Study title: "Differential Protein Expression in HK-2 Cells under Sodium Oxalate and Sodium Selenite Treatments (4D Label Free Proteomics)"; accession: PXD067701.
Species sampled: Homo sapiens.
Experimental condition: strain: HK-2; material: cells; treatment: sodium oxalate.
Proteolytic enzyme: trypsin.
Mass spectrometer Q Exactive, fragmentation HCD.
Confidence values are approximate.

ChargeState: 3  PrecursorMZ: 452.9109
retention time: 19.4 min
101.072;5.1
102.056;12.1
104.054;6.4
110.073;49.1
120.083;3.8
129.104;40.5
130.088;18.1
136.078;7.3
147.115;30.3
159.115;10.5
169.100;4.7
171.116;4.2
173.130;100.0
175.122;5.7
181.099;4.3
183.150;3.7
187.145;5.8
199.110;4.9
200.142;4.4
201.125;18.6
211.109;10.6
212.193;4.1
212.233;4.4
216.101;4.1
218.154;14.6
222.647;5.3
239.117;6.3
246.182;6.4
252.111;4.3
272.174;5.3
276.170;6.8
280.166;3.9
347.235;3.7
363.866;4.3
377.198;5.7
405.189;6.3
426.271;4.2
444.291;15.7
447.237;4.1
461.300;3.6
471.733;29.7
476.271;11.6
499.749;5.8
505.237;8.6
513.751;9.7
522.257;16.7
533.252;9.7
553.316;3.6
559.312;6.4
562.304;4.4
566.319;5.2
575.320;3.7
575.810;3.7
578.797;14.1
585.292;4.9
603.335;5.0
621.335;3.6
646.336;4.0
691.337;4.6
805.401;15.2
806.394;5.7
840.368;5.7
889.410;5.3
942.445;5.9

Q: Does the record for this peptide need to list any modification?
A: No, none to report.

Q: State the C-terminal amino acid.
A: K (lysine).

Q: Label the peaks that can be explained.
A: 147.115 (y1+); 218.154 (y2+); 159.115 (y3++); 562.304 (y5+); 805.401 (y7+); 942.445 (y8+); 471.733 (y8++); 522.257 (y9++); 578.797 (y10++); 201.125 (b2+); 129.104 (y1-H2O+); 130.088 (y1-NH3+); 200.142 (y2-H2O+); 513.751 (y9-NH3++); 173.130 (a2+); 447.237 (parent-NH3+++); 171.116 (int VA); 239.117 (int TH); 252.111 (int HN); 102.056 (imm E); 104.054 (imm M); 110.073 (imm H)

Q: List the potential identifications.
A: SLLTHNENMVAK - 0.99

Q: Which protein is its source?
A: Large ribosomal subunit protein uL1 (RPL10A, P62906), residues 136 to 147.

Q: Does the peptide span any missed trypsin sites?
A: No, none.

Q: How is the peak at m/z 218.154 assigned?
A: The annotation at m/z 218.154 is y2+, which stands for the last 2 residues (AK), charge 1+.

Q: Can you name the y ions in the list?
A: y1, y2, y3, y5, y7, y8, y9 and y10.